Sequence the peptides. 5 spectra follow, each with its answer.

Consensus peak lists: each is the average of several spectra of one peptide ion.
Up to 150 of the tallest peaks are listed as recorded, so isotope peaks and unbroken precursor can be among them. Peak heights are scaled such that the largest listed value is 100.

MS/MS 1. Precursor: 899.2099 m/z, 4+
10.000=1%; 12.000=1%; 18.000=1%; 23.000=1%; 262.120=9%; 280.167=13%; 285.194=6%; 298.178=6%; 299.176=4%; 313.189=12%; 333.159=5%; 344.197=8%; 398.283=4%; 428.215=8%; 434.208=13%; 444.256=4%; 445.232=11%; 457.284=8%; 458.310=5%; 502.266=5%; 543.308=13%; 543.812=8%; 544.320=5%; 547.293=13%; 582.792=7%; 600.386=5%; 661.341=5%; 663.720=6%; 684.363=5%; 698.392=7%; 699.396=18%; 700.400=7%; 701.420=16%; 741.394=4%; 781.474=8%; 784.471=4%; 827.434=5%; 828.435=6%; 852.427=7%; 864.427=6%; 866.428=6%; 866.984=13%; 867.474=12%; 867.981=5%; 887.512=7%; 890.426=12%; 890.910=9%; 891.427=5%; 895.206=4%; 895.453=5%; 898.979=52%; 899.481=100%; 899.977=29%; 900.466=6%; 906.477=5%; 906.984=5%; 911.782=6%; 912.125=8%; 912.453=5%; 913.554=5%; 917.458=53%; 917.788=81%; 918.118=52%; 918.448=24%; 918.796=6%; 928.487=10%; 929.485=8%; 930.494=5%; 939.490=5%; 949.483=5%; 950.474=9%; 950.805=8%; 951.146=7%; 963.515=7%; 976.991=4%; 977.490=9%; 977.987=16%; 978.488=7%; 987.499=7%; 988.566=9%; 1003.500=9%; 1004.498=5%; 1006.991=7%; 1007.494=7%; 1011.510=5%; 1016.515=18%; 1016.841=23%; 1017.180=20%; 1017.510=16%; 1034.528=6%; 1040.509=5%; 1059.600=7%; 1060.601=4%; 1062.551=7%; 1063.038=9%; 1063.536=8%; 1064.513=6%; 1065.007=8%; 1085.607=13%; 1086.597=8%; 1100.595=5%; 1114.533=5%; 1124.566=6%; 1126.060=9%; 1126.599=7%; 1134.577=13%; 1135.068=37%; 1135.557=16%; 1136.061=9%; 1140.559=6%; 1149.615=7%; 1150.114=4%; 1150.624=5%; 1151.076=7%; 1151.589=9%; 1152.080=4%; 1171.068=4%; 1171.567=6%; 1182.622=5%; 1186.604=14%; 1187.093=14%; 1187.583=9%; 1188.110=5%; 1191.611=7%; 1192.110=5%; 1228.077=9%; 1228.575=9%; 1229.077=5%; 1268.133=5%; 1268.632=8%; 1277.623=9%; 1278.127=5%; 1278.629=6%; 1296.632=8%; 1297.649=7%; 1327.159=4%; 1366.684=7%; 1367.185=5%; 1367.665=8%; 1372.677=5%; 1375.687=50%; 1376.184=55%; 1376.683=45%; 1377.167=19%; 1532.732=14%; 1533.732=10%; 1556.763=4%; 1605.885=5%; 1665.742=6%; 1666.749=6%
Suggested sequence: RFQSFAEISTEPGPHFGLGLEAYATWTSPIRK (0.90)
Formula: C166H245N43O47; Calculated monoisotopic mass: 3592.8103 Da; Share of listed intensity explained: 15%; Source protein: Exoribonuclease 2 (rnb, P30850)
What each peak is: 444.256 y7^2, 600.386 y5, 866.428 b7, 887.512 y7, 988.566 y8, 1059.600 y9, 1060.601 y9+i, 1149.615 y21^2, 1150.114 y21^2+i, 1150.624 y21^2+2i, 1151.076 b21^2, 1151.589 b21^2+i, 1152.080 b21^2+2i, 1186.604 b22^2, 1187.093 b22^2+i, 1187.583 b22^2+2i, 1268.133 b23^2, 1268.632 a11, 1296.632 b11, 1297.649 b11+i, 1375.687 b12-18, 1376.683 b12-18+i, 1532.732 b28-17^2

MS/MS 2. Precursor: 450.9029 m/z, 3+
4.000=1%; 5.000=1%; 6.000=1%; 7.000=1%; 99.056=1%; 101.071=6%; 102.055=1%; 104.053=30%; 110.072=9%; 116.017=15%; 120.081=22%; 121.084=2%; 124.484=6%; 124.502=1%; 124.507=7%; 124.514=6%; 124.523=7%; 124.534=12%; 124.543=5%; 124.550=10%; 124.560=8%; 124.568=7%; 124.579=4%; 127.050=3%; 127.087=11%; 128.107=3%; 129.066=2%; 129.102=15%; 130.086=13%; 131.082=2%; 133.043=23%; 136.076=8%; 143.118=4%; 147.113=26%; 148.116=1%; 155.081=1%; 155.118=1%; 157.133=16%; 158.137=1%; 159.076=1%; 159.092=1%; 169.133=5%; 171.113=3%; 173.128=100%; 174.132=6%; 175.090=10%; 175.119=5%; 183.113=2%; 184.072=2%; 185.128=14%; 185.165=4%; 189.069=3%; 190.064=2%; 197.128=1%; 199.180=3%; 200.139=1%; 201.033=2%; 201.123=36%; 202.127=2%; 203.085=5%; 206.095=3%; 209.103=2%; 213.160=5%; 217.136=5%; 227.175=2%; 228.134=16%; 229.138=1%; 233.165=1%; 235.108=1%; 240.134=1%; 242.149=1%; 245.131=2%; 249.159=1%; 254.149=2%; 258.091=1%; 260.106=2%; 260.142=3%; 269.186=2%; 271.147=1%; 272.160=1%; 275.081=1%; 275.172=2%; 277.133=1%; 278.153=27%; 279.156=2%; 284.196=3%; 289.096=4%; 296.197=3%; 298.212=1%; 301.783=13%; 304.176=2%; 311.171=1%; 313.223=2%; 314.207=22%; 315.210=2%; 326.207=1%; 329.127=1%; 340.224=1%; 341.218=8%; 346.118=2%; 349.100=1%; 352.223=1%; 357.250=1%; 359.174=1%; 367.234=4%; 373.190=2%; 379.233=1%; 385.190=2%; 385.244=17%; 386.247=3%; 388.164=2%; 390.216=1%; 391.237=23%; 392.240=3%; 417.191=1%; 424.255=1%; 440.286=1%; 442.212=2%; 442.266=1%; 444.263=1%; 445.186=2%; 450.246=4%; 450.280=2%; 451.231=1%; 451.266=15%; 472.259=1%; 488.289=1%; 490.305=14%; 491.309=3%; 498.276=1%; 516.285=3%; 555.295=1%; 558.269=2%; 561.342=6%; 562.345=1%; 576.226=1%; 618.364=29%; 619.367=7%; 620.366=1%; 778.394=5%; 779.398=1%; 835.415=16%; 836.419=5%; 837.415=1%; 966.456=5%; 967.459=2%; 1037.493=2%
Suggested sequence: SLLAMGC[Carbamidomethyl]GAVLMK (0.99)
Formula: C57H103N15O16S3; Calculated monoisotopic mass: 1349.6869 Da; Share of listed intensity explained: 70%; Source protein: Hydroxymethylpyrimidine/phosphomethylpyrimidine kinase (thiD, P76422)
What each peak is: 101.071 internal GA-28, 104.053 imm M, 129.066 internal GA, 129.102 y1-18, 130.086 y1-17, 133.043 imm C(cam), 143.118 internal AV-28, 147.113 y1, 148.116 y1+i, 157.133 internal LA-28, 158.137 internal LA-28+i, 171.113 internal AV, 173.128 a2, 174.132 a2+i, 175.090 internal AM-28, 183.113 b2-18, 185.128 internal LA, 185.165 internal VL-28, 189.069 internal MG, 199.180 internal LL-28, 201.123 b2, 202.127 b2+i, 203.085 internal AM, 213.160 internal VL, 217.136 internal LM-28, 227.175 internal LL, 228.134 internal GAV, 229.138 internal GAV+i, 245.131 internal LM, 260.106 internal AMG, 260.142 y2-18, 275.081 internal GC[Carbamidomethyl]G, 278.153 y2, 279.156 y2+i, 284.196 internal AVL, 289.096 internal C[Carbamidomethyl]GA, 296.197 b3-18, 298.212 internal LLA, 314.207 b3, 315.210 b3+i, 341.218 internal GAVL, 346.118 internal GC[Carbamidomethyl]GA, 349.100 internal MGC[Carbamidomethyl], 357.250 a4, 367.234 b4-18, 373.190 internal LAMG, 385.244 b4, 386.247 b4+i, 388.164 internal C[Carbamidomethyl]GAV, 391.237 y3, 392.240 y3+i, 488.289 a5, 490.305 y4, 491.309 y4+i, 498.276 b5-18, 516.285 b5, 555.295 b6-18, 561.342 y5, 562.345 y5+i, 618.364 y6, 619.367 y6+i, 620.366 y6+2i, 778.394 y7, 779.398 y7+i, 835.415 y8, 836.419 y8+i, 837.415 y8+2i, 966.456 y9, 967.459 y9+i, 1037.493 y10

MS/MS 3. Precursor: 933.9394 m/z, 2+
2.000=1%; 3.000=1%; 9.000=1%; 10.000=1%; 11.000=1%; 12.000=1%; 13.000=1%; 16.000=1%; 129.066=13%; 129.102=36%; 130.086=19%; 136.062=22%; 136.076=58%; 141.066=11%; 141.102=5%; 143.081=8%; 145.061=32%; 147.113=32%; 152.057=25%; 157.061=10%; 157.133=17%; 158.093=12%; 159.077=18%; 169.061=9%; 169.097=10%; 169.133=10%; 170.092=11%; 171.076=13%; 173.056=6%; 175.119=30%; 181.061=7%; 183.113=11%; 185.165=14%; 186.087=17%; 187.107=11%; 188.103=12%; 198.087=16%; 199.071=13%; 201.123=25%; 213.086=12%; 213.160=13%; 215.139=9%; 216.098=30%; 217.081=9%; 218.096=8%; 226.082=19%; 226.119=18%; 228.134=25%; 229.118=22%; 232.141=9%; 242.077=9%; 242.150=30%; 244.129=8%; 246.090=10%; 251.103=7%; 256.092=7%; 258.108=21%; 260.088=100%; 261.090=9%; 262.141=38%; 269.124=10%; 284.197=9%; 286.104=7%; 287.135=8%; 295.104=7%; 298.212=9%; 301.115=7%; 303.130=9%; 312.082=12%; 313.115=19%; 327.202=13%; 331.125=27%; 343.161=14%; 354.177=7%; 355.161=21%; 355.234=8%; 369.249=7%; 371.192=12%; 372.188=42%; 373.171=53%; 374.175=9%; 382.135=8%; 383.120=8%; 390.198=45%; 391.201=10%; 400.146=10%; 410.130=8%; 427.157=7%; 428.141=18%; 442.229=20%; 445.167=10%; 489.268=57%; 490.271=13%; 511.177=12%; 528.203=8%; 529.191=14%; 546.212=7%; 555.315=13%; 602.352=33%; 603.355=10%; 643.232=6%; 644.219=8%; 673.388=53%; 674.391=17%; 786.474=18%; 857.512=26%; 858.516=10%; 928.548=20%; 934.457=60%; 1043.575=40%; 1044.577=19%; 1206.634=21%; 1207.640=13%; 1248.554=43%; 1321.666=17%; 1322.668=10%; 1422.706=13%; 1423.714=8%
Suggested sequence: SGDANTDYN[Deamidated]AAIALVQDK (0.99)
Formula: C78H123N21O32; Calculated monoisotopic mass: 1865.8643 Da; Share of listed intensity explained: 67%
What each peak is: 129.102 y1-18, 130.086 y1-17, 136.076 imm Y, 143.081 internal AA, 145.061 b2, 147.113 y1, 158.093 internal AN-28, 173.056 internal GD, 185.165 internal LV-28, 186.087 internal AN, 188.103 internal NT-28, 198.087 internal NT-18, 199.071 internal TD-18, 213.160 internal LV, 216.098 internal NT, 217.081 internal TD, 228.134 internal VQ, 242.077 b3-18, 244.129 y2-18, 258.108 internal N[Deamidated]AA, 260.088 b3, 261.090 b3+i, 262.141 y2, 269.124 internal ANT-18, 284.197 internal ALV, 287.135 internal ANT, 298.212 internal IAL, 301.115 internal DAN, 303.130 a4, 313.115 b4-18, 327.202 internal AAIA, 331.125 b4, 343.161 internal VQD, 369.249 internal AIAL, 371.192 internal N[Deamidated]AAI, 372.188 y3-18, 373.171 y3-17, 374.175 y3-17+i, 390.198 y3, 391.201 y3+i, 427.157 b5-18, 428.141 b5-17, 445.167 b5, 489.268 y4, 490.271 y4+i, 528.203 b6-18, 529.191 b6-17, 546.212 b6, 602.352 y5, 603.355 y5+i, 643.232 b7-18, 644.219 b7-17, 673.388 y6, 674.391 y6+i, 786.474 y7, 857.512 y8, 858.516 y8+i, 928.548 y9, 1043.575 y10, 1044.577 y10+i, 1206.634 y11, 1207.640 y11+i, 1321.666 y12, 1322.668 y12+i, 1422.706 y13, 1423.714 y13+i

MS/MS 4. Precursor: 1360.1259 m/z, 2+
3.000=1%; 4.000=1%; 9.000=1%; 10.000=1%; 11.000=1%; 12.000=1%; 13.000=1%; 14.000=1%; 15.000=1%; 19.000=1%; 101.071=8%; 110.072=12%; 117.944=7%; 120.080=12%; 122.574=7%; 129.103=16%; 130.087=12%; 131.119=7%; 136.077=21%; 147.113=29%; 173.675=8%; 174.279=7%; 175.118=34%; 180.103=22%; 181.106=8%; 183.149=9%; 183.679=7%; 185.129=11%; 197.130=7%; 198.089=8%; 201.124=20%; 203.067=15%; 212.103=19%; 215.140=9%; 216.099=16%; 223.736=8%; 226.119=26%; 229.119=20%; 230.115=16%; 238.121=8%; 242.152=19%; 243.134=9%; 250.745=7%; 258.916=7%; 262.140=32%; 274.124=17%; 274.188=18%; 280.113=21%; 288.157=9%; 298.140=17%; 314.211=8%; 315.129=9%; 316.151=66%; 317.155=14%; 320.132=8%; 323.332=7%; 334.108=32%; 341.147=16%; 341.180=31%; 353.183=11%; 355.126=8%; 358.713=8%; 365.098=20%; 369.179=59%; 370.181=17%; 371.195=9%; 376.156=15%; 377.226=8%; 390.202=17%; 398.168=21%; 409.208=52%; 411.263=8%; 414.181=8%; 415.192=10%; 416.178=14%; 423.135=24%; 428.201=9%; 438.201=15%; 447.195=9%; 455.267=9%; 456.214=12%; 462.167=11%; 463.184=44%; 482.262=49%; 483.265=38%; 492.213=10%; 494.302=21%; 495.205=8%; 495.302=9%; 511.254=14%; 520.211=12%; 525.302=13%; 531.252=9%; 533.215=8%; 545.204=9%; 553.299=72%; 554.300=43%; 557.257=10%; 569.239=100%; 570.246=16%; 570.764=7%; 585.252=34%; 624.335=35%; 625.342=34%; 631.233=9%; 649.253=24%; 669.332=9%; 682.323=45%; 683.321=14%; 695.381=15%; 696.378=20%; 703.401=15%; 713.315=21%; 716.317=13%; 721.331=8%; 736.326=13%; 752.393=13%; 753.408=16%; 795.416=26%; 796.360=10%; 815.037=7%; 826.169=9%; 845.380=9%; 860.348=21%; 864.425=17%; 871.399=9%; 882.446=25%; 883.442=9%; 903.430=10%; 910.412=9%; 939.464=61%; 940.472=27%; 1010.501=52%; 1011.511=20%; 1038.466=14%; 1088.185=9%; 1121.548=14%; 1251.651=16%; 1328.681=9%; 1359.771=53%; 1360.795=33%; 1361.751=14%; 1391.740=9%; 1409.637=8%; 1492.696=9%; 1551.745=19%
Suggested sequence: SDLM[Oxidation]GEQTILC[Carbamidomethyl]GM[Oxidation]LQAGSLLC[Carbamidomethyl]FDK (0.99)
Formula: C113H187N29O40S4; Calculated monoisotopic mass: 2718.2373 Da; Share of listed intensity explained: 44%; Source protein: Ketol-acid reductoisomerase (NADP(+)) (ilvC, P05793)
What each peak is: 101.071 imm Q, 120.080 imm F, 129.103 y1-18, 130.087 y1-17, 147.113 y1, 198.089 internal AGS-18, 203.067 b2, 216.099 internal AGS, 262.140 y2, 288.157 a3, 298.140 b3-18, 314.211 internal SLL, 315.129 internal GEQ, 316.151 b3, 317.155 b3+i, 334.108 internal M[Oxidation]GE, 365.098 internal C[Carbamidomethyl]GM[Oxidation], 376.156 internal DLM[Oxidation], 409.208 y3, 416.178 internal GEQT, 423.135 internal C[Carbamidomethyl]FD, 447.195 internal LM[Oxidation]GE, 456.214 b5-64, 462.167 internal M[Oxidation]GEQ, 463.184 b4, 492.213 a5, 520.211 b5, 569.239 y4, 570.246 y4+i, 585.252 b6-64, 631.233 b6-18, 649.253 b6, 682.323 y5, 683.321 y5+i, 713.315 b7-64, 795.416 y6, 860.348 b8-18, 864.425 y7-18, 882.446 y7, 883.442 y7+i, 939.464 y8, 940.472 y8+i, 1010.501 y9, 1011.511 y9+i, 1121.548 y10-17, 1251.651 y11, 1551.745 y14-64

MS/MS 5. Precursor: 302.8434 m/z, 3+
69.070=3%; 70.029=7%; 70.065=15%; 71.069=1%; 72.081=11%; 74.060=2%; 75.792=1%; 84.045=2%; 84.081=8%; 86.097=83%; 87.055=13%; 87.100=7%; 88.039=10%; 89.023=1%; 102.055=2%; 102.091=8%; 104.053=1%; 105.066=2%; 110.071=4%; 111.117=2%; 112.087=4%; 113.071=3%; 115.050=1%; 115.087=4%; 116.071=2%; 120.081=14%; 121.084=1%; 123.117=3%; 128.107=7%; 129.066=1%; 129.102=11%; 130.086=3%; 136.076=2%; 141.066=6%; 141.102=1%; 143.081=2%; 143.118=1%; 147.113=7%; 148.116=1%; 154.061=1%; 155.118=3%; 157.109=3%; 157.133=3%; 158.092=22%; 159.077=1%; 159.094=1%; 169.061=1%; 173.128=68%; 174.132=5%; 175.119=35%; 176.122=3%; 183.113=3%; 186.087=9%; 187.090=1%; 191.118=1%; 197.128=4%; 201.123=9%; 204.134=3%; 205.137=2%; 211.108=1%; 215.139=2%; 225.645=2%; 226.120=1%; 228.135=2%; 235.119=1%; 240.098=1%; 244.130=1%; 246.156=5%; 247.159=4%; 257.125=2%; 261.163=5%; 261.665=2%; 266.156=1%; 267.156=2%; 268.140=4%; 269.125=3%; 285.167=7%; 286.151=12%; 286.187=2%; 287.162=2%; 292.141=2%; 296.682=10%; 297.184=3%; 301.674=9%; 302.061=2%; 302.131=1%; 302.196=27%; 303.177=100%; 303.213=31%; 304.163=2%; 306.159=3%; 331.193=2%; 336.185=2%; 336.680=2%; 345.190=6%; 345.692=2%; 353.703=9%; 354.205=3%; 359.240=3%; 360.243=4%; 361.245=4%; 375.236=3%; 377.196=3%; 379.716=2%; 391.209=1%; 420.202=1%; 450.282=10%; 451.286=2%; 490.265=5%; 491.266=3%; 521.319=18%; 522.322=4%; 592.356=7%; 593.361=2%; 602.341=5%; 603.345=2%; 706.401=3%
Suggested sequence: SINAAFKR (0.98)
Formula: C40H67N13O11; Calculated monoisotopic mass: 905.5083 Da; Share of listed intensity explained: 49%; Source protein: Biosynthetic arginine decarboxylase (speA, P21170)
What each peak is: 84.081 imm K-17, 86.097 imm L/I, 87.055 imm N, 87.100 imm L/I+i, 112.087 imm R-17, 115.087 internal AA-28, 120.081 imm F, 121.084 imm F+i, 143.081 internal AA, 157.109 y1-18, 158.092 y1-17, 159.094 y1-17+i, 173.128 a2, 174.132 a2+i, 175.119 y1, 176.122 y1+i, 183.113 b2-18, 186.087 internal NA, 187.090 internal NA+i, 201.123 b2, 225.645 y3^2, 228.135 internal IN, 257.125 internal NAA, 261.163 y4^2, 261.665 y4^2+i, 286.187 y2-17, 296.682 y5^2, 297.184 y5^2+i, 345.190 y6-17^2, 345.692 y6-17^2+i, 353.703 y6^2, 354.205 y6^2+i, 450.282 y3, 451.286 y3+i, 521.319 y4, 522.322 y4+i, 592.356 y5, 593.361 y5+i, 706.401 y6

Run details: The sample under study is from Escherichia coli. Precursor fragmentation: HCD.